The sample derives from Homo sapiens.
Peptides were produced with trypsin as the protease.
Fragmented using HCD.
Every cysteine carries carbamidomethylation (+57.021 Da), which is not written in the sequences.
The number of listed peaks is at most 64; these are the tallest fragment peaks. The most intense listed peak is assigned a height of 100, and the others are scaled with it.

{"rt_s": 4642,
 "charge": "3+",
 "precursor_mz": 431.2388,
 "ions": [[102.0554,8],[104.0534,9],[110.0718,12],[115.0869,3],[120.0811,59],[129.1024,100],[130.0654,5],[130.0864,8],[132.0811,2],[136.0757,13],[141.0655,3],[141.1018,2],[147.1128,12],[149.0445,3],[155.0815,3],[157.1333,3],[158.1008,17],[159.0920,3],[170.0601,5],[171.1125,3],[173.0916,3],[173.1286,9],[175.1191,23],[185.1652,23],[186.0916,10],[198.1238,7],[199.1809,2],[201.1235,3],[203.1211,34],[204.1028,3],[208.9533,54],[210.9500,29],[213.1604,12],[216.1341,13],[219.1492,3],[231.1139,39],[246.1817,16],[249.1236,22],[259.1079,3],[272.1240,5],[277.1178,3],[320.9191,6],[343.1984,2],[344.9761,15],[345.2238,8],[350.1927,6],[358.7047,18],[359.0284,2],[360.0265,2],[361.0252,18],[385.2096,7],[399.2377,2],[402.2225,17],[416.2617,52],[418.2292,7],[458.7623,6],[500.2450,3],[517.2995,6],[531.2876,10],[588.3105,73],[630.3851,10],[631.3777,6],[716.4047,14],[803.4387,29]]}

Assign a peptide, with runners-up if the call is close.
#1 EFVLSKGDAGLR [99%]

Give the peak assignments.
  175.1191 y1
  345.2238 y3
  416.2617 y4
  531.2876 y5
  588.3105 y6
  716.4047 y7
  358.7047 y7(2+)
  803.4387 y8
  402.2225 y8(2+)
  458.7623 y9(2+)
  277.1178 b2
  399.2377 y4-NH3
  350.1927 y7-NH3(2+)
  259.1079 b2-H2O
  102.0554 a1
  249.1236 a2
  120.0811 immonium F

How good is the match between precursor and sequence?
Since the calculated m/z is 431.2383, the error works out to +1.1 ppm.

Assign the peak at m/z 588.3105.
At m/z 588.3105 the ion is y6, which denotes the last 6 residues (GDAGLR), charge 1+.

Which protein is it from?
Indoleamine 2,3-dioxygenase 1 (IDO1, P14902), residues 318 to 329.